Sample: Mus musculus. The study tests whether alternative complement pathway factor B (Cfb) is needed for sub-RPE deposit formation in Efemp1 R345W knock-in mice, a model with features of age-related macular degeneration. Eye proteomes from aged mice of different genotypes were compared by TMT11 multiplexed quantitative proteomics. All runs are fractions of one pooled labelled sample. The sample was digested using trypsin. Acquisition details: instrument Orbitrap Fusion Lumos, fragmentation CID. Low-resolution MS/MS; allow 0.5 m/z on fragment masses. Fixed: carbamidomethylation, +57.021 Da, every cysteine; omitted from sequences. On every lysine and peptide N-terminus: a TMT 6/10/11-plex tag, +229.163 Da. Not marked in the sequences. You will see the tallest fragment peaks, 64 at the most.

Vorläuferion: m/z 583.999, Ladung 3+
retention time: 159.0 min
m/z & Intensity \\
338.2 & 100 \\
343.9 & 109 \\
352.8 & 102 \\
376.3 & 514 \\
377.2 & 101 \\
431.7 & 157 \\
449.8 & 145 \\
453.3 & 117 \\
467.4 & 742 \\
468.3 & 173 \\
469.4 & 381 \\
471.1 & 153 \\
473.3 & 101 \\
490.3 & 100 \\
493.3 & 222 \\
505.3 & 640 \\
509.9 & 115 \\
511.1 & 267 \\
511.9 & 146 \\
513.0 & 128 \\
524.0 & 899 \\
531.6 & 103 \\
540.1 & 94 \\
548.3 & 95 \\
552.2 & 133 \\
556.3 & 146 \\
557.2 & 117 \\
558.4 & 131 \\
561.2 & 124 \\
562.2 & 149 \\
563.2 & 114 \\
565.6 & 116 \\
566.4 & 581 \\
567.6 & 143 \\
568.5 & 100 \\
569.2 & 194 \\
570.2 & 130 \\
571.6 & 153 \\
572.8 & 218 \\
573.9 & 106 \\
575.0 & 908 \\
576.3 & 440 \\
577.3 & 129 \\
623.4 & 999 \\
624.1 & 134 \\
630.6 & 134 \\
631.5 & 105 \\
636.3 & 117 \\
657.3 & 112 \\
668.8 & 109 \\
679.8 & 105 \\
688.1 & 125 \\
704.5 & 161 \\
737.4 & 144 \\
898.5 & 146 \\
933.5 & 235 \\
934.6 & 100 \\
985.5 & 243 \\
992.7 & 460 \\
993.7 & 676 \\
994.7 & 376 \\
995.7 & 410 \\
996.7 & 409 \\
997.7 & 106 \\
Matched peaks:
376.3: y1
505.3: y2
431.7: y5²⁺
524.0: y7²⁺
490.3: b2
575.0: b8²⁺
623.4: b9²⁺
688.1: b10²⁺
704.5: b4 or y10²⁺
377.2: y1 iso1
Candidate: LM[Oxidation]DVSPFLPEK
ID confidence: probable, 90%
Theoretical neutral mass: 1748.9788 Da
Intensity explained: 30%
Source protein: Microtubule cross-linking factor 1 (Mtcl1, Q3UHU5)
Protein's organism: Mus musculus
Order not shown by the fragments: L1-M2, D3-V4, S5-P6, F7-L8